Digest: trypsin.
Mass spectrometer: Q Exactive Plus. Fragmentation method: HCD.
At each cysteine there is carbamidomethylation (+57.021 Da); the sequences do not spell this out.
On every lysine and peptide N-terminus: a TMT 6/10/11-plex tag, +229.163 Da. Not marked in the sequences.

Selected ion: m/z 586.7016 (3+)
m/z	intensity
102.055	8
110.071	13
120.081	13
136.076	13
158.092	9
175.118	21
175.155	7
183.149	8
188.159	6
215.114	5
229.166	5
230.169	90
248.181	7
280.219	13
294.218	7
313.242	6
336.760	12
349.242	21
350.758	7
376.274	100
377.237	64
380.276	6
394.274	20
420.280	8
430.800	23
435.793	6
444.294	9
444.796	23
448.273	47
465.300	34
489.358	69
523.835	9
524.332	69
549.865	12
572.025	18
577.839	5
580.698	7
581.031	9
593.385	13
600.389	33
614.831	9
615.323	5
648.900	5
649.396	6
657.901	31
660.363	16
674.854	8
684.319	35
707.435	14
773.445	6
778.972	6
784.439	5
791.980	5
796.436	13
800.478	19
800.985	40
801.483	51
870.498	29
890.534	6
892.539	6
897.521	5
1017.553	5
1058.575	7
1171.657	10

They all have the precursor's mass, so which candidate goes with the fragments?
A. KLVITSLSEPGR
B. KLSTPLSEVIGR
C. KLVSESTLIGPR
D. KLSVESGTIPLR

B, that is, KLSTPLSEVIGR.

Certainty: high, 99%
Marked peaks:
mz,ion
230.17,cleaved tag
657.90,b8++
870.50,y8+
444.80,b4++
175.12,y1+
394.27,b3++
660.36,y6+
707.44,b9++
593.39,b7++
549.87,b6++
1171.66,y11+
581.03,precursor-H2O+++ isotope
444.29,y4+
158.09,y1-NH3+
102.06,imm. E
350.76,b2++
294.22,b1++
580.70,precursor-H2O+++
1058.58,y10+
435.79,b4-H2O++
773.45,y7+
649.40,b8-NH3++
215.11,y2-NH3+
648.90,b8-H2O++